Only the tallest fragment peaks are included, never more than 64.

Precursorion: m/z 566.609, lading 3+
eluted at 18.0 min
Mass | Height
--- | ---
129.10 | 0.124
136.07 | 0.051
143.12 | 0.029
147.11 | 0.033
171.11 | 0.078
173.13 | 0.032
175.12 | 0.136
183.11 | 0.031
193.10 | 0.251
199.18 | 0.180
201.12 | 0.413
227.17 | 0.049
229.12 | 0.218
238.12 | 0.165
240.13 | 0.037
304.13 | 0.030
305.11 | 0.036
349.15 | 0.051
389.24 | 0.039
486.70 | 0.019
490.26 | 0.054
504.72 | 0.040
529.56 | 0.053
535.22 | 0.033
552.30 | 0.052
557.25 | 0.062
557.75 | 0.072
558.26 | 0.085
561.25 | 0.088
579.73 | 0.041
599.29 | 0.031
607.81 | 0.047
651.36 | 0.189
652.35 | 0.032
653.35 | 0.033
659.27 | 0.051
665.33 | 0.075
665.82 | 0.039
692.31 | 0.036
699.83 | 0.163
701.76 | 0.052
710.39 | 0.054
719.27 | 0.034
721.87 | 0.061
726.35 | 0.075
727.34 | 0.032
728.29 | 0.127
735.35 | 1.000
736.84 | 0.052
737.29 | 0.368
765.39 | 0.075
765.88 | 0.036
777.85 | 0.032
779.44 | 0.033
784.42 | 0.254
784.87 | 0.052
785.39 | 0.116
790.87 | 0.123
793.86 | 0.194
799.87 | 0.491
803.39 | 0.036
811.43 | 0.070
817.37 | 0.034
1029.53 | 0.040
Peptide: VEASNRDDTGTYTIR 99%
Modifications: none | Matched intensity: 44% | Backbone bonds with an ion: 10 of 14 | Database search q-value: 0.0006 | Source protein: non-specific serine/threonine protein kinase (PSYICH_LOCUS4557, A0A9P0CR31) | Species: Psylliodes chrysocephalus | Order taken from the database: S4-N5, R6-D8, T13-I14
Matched peaks: {"735.35": "y13^2", "799.87": "y14^2", "201.12": "a2", "229.12": "b2", "699.83": "y12^2", "175.12": "y1", "790.87": "y14-18^2", "726.35": "y13-18^2", "811.43": "y7", "710.39": "y6", "552.30": "y4", "136.07": "Y immonium", "389.24": "y3", "653.35": "y5", "599.29": "y10^2"}

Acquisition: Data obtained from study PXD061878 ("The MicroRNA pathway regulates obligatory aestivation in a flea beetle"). Material from Psylliodes chrysocephalus was analysed. Sample conditions: material: whole body, adult females (pool of 4). Proteins were cut into peptides with trypsin. Fragment spectra were generated by HCD and measured on Q Exactive.